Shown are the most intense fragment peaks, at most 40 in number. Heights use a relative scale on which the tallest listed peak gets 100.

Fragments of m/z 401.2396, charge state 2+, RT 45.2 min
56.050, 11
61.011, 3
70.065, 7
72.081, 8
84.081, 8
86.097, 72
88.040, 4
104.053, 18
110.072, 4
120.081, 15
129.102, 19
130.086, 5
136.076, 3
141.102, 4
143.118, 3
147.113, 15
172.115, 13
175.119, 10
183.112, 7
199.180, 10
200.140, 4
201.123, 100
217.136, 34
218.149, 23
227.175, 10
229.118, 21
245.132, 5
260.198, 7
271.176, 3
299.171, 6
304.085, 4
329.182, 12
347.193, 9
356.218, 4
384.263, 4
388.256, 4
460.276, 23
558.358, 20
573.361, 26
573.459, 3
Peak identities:
- 147.113: y1 +K
- 218.149: y2 +A
- 347.193: y3 +E
- 460.276: y4 +L
- 573.361: y5 +L
- 229.118: b2 +DL
- 129.102: y1-H2O
- 130.086: y1-NH3
- 200.140: y2-H2O
- 329.182: y3-H2O
- 88.040: a1
- 201.123: a2
- 199.180: int. LL-CO
- 227.175: int. LL
- 356.218: int. LLE
- 84.081: immonium K-NH3
- 86.097: immonium L/I
Likeliest peptide: DLLLEAK
Estimated confidence: 0.98
Not ruled out: n/a
PTMs: none | Intensity explained: 65% | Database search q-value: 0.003 | Observed mass: 800.465 Da

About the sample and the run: Sample from Maribacter sp. MAR_2009_72. The sample: strain: MAR_2009_72 (DSM 29384); material: cells; medium: HaHa_100V with 0.3 g/L casamino acids; treatment: galactose; dose: 2 g/L; time: harvest at OD600 0.25. Digested with trypsin. Run on Q Exactive HF, fragmented with HCD.